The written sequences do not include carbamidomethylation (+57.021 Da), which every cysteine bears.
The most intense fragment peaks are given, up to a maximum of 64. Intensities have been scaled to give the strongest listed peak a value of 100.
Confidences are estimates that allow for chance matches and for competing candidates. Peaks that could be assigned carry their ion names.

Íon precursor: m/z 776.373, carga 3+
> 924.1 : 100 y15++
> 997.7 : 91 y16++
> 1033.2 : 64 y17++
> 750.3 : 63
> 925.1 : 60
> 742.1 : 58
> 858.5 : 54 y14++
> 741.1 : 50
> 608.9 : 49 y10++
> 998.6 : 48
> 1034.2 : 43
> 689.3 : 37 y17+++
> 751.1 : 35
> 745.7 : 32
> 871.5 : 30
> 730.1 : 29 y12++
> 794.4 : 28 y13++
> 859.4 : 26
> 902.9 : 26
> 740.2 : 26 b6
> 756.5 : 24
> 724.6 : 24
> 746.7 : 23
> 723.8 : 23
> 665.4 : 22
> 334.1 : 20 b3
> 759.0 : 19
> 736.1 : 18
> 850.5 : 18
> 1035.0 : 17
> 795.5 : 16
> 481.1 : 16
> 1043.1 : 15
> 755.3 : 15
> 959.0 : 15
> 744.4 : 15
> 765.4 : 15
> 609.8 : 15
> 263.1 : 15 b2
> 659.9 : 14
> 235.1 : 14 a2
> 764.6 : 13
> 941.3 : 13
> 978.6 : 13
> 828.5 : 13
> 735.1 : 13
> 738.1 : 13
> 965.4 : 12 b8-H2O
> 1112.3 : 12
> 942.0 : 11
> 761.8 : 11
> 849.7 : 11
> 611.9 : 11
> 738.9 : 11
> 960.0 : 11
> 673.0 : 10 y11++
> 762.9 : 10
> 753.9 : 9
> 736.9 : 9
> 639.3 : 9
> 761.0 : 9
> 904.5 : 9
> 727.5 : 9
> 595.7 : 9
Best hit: DFAFMQENQPTWKDITDLK, probability 99%
Modifications: none
Formula: C105H155N25O33S
Theoretical neutral mass: 2326.0940 Da
Cleavages seen: 8 of 18
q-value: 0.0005
Neutral mass: 2326.097 Da

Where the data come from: The sample was digested using trypsin. Precursor fragmentation: CID. Low-resolution MS/MS; allow 0.5 m/z on fragment masses.